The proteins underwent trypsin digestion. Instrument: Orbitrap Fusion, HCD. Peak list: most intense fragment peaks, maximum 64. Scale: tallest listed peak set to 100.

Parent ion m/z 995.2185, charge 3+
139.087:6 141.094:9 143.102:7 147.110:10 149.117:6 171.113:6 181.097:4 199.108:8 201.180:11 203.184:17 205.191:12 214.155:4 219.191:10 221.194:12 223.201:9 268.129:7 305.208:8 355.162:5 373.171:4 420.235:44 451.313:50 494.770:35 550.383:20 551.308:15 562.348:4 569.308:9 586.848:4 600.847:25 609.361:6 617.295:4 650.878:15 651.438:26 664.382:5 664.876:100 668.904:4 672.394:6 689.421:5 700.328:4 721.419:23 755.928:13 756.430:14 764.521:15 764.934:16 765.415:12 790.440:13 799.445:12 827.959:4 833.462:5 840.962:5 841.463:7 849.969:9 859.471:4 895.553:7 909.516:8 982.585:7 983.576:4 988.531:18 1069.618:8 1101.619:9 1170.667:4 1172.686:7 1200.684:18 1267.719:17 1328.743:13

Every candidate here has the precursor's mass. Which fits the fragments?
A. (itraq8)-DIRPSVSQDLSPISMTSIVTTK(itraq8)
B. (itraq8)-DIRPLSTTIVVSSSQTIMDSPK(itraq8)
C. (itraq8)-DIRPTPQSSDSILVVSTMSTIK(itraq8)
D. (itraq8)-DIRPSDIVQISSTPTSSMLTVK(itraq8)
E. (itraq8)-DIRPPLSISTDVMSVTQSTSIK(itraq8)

Candidate D.

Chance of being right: 0.99
Marked peaks:
  451.313 y1
  550.383 y2
  651.438 y3
  764.521 y4
  895.553 y5
  982.585 y6
  1069.618 y7
  1170.667 y8
  1267.719 y9
  420.235 b1
  689.421 b3
  988.531 b6
  494.770 b6 2+
  1101.619 b7
  551.308 b7 2+
  1200.684 b8
  600.847 b8 2+
  1328.743 b9
  664.876 b9 2+
  721.419 b10 2+
  764.934 b11 2+
  672.394 b3-NH3
  755.928 b11-H2O 2+
  799.445 b12-H2O 2+
  849.969 b13-H2O 2+
  1172.686 a8
  171.113 int. TP-CO
  181.097 int. TP-H2O
  199.108 int. TP
  373.171 int. SSTP
  617.295 int. PTSSML
  756.430 b11-H2O 2+ 13C